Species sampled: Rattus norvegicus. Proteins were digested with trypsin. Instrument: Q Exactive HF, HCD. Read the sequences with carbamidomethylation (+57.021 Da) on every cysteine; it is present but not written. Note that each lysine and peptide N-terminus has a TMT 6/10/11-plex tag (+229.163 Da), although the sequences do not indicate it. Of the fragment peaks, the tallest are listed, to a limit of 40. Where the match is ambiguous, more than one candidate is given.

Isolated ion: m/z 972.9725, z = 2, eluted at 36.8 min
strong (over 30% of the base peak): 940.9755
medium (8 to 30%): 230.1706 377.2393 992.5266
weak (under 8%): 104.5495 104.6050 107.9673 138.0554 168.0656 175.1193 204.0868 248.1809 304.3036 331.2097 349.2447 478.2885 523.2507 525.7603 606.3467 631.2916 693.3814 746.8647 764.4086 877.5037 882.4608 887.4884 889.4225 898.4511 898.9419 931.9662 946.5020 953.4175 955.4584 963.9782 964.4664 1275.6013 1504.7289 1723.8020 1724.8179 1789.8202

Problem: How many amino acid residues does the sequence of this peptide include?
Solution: 15 residues long.

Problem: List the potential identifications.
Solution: FTQSALDCM(ox)SVEVGR (firm)

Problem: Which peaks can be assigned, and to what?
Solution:
| m/z | ion |
|---|---|
| 175.1193 | y1 |
| 230.1706 | cleaved tag |
| 331.2097 | y3 |
| 349.2447 | a1 |
| 377.2393 | b1 |
| 478.2885 | b2 |
| 606.3467 | b3 |
| 693.3814 | b4 |
| 764.4086 | b5 |
| 877.5037 | b6 |
| 889.4225 | y8-CH4SO |
| 940.9755 | parent-CH4SO++ |
| 953.4175 | y8 |
| 963.9782 | parent-H2O++ |
| 964.4664 | parent-NH3++ |
| 992.5266 | b7 |
| 1275.6013 | y12-CH4SO |

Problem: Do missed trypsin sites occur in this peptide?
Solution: No, none.

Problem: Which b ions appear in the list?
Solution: b1, b2, b3, b4, b5, b6 and b7.